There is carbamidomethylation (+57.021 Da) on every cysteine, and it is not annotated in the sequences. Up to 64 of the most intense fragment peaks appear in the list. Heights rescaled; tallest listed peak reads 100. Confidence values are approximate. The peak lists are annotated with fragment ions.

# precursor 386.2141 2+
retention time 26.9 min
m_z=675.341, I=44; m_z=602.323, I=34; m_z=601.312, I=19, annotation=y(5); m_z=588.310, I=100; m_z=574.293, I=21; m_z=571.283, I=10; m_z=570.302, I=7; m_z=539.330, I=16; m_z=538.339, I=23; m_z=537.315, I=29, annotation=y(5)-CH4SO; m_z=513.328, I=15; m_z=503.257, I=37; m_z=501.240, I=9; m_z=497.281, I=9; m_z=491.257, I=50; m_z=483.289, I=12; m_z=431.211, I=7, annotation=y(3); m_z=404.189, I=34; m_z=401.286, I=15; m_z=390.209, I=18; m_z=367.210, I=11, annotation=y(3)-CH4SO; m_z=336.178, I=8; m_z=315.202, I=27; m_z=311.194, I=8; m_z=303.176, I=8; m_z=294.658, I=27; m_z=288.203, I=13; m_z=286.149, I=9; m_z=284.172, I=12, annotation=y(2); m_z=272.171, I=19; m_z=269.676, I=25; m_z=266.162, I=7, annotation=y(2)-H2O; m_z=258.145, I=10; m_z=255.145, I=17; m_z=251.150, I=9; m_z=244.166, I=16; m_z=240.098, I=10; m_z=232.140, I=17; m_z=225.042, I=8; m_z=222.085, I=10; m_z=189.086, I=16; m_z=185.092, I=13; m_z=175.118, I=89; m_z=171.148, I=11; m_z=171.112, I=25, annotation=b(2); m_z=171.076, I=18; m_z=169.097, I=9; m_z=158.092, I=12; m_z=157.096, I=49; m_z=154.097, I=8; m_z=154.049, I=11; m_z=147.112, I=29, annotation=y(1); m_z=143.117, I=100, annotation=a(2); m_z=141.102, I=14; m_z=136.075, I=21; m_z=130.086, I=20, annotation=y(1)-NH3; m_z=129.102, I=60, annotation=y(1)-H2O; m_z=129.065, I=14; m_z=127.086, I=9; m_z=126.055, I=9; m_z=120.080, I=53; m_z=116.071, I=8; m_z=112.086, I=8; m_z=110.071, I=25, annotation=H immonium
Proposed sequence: GIGLM[Oxidation]HK
Est. probability: 0.95
Not ruled out: none
Modified residues: oxidation on M5
Monoisotopic mass: 770.4109 Da
Precursor mass error: +3.6 ppm
Matched intensity: 25%
Bonds covered: 4 of 6
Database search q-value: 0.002
Protein match: Riboflavin biosynthesis protein RibBA (ribBA, P9WHF1)
Location: 306-312
Order not shown by the fragments: G1-I2, G3-L4

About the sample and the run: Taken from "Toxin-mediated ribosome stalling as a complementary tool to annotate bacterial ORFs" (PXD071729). The origin of the sample is Mycobacterium tuberculosis H37Rv. Digestion of the proteins employed trypsin. The mass spectrometer was Orbitrap Eclipse.